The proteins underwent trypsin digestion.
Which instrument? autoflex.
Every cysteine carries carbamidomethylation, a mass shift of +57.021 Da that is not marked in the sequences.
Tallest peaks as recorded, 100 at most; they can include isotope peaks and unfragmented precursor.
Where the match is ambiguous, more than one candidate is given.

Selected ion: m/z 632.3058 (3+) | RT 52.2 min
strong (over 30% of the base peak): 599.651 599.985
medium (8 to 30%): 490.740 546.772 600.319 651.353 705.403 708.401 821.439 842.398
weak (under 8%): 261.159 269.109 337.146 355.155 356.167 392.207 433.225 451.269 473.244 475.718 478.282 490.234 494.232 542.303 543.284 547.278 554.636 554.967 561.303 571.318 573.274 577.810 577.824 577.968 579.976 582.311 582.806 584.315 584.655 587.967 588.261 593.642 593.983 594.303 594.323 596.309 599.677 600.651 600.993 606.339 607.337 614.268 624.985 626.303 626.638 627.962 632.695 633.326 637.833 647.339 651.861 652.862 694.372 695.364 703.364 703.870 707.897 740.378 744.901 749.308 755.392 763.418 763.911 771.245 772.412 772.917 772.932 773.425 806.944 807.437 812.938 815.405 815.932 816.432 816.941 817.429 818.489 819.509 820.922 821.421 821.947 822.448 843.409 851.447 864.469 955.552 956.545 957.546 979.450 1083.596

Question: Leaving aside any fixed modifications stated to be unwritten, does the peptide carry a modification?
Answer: Yep: phosphorylation on S1.

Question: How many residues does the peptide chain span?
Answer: 16 residues long.

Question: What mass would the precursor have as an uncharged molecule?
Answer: M = (m/z − 1.00728) × 3 = 1893.896 Da.

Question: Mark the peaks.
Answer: 599.651 = prec-98^3+, 599.985 = prec-98^3+ 13C, 600.319 = prec-98^3+ 13C2, 705.403 = y(6), 708.401 = y(12)^2+ 13C, 546.772 = b(10)-98^2+, 651.353 = y(11)^2+, 842.398 = b(8)-98, 821.439 = b(15)-98^2+, 818.489 = y(7), 490.234 = b(9)-98^2+, 651.861 = y(11)^2+ 13C, 600.651 = prec-98^3+ 13C3, 707.897 = y(12)^2+, 606.339 = y(5), 816.941 = y(14)^2+ 13C2, 821.947 = b(15)-98^2+ 13C, 478.282 = y(8)^2+, 772.412 = y(13)^2+, 763.911 = y(13)-17^2+, 807.437 = y(14)-17^2+, 596.309 = b(11)-98^2+, 816.432 = y(14)^2+ 13C, 542.303 = y(9)^2+, 772.917 = y(13)^2+ 13C, 547.278 = b(10)-98^2+ 13C, 392.207 = y(3), 864.469 = y(15)^2+, 979.450 = b(9)-98, 955.552 = y(8), 626.303 = prec-18^3+, 703.364 = b(13)-98^2+, 822.448 = b(15)-98^2+ 13C2, 577.824 = y(10)^2+, 806.944 = y(14)-18^2+, 815.932 = y(14)^2+, 607.337 = y(5) 13C, 261.159 = int LF, 626.638 = prec-18^3+ 13C, 763.418 = y(13)-18^2+, 703.870 = b(13)-98^2+ 13C, 1083.596 = y(9)

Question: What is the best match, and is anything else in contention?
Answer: S[+79.9663]PSELFAQHIVTIVHH, secure

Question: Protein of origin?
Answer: Thyroid hormone receptor-associated protein 3 (THRAP3, Q9Y2W1), residues 622 to 637.

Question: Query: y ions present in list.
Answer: y3, y5, y6, y7, y8, y9, y10, y11, y12, y13, y14 and y15.

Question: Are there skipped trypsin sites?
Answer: The peptide contains none.

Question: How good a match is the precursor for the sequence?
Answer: m/z (calc) = 632.3119; error = -9.6 ppm.